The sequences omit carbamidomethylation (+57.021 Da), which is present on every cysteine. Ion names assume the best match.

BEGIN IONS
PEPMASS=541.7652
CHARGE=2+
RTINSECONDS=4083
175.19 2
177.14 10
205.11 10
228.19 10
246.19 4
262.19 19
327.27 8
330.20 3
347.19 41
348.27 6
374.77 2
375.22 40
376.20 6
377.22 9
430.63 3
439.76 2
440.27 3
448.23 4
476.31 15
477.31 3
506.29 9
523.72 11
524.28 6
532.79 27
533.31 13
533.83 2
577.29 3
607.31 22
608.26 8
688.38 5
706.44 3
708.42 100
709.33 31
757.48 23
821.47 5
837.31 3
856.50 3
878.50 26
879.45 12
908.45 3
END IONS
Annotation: 175.19 (y1); 177.14 (a2); 205.11 (b2); 228.19 (y2-H2O); 246.19 (y2); 262.19 (b3); 347.19 (a4); 375.22 (b4); 376.20 (b4 isotope); 377.22 (y3); 439.76 (y8++); 448.23 (a5); 476.31 (b5); 477.31 (b5 isotope); 506.29 (y4); 532.79 (p-H2O++); 577.29 (b6); 607.31 (y5); 608.26 (y5 isotope); 688.38 (b7-H2O); 706.44 (b7); 708.42 (y6); 709.33 (y6 isotope); 821.47 (y7); 837.31 (b8); 878.50 (y8); 879.45 (y8 isotope); 908.45 (b9)
Candidate: GFGITTEMAR (secure, 99%)
Calculated mass: 1081.5226 Da
Protein's organism: Prymnesium parvum
Measured neutral mass: 1081.516 Da
Order not fixed by the main ion series: G1-F2

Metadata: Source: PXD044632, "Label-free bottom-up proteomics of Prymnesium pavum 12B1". The sample is from Prymnesium parvum. Experimental condition: strain: 12B1; material: lyophilized cell pellet; extract: tryptic peptides (urea/SDS lysate). Digest: trypsin. The measurements used Orbitrap Fusion as the mass spectrometer and CID for fragmentation. MS2 resolution: low (0.5 m/z tolerance).